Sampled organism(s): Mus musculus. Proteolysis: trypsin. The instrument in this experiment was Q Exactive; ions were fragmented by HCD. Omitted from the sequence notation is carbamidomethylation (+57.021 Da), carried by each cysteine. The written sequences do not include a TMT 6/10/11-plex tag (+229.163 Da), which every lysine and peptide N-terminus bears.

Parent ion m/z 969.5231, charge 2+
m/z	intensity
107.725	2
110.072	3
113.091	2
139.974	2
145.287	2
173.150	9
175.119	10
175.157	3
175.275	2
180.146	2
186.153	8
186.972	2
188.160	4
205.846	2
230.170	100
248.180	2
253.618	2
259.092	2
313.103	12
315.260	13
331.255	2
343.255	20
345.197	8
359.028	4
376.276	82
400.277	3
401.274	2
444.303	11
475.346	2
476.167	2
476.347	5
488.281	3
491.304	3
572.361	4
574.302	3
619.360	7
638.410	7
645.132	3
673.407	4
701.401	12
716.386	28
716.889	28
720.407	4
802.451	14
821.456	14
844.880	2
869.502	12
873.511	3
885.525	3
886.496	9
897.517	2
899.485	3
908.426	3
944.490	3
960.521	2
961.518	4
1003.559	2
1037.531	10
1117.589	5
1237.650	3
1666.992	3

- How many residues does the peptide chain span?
  Number of residues: 13.

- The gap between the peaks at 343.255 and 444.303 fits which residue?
  The residue matching the gap of 101.048 is threonine (T), residue mass 101.048.

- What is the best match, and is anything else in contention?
  LTQETVTDTTQDK (confidence 99%)

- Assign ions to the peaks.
  230.17 = tag ion, 376.28 = y1, 343.26 = b1, 821.46 = y5, 802.45 = b5, 315.26 = a1, 701.40 = b4, 444.30 = b2, 1037.53 = y7, 619.36 = y3, 1117.59 = b8, 673.41 = a4, 572.36 = b3, 720.41 = y4, 491.30 = y2, 1237.65 = y9, 960.52 = parent-H2O^2

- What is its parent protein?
  Myosin-7B (Myh7b, A2AQP0), residues 1068 to 1080.

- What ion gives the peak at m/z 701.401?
  The peak at m/z 701.401 is assigned to b4, which represents the first 4 residues (LTQE), charge 1+.